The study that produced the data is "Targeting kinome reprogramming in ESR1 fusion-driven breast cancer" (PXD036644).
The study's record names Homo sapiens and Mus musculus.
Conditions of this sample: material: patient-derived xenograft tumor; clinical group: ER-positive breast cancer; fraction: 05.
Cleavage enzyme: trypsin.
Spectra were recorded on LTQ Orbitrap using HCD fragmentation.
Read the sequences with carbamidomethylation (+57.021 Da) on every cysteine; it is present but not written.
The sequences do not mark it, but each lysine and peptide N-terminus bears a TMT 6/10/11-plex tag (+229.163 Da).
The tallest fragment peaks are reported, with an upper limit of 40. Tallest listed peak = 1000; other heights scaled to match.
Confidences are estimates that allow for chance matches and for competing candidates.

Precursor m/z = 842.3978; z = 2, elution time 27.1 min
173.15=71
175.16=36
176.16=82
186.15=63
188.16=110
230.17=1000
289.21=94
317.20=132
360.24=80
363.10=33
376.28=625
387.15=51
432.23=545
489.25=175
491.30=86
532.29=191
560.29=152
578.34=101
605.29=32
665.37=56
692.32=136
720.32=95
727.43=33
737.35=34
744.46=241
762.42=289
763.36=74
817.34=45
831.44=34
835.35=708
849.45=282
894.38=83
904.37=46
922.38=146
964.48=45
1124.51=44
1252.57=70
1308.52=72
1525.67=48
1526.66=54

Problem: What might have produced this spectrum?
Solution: SDGACDSPSSDK (99%)

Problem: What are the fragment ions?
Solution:
376.28  y1
491.30  y2
578.34  y3
665.37  y4
762.42  y5
849.45  y6
964.48  y7
1124.51  y8
1252.57  y10
317.20  b1
432.23  b2
489.25  b3
560.29  b4
720.32  b5
835.35  b6
922.38  b7
1308.52  b11
831.44  y6-18
817.34  b6-18
904.37  b7-18
289.21  a1
532.29  a4
692.32  a5
894.38  a7
363.10  int CDS
387.15  int DSPS
230.17  whole tag

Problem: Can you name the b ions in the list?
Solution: b1, b2, b3, b4, b5, b6, b7 and b11.

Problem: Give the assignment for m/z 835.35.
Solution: Identity of m/z 835.35: b6 - the first 6 residues (SDGACD), charge 1+.

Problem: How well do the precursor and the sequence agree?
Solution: m/z calculated: 842.3984. Resulting error: -0.8 ppm.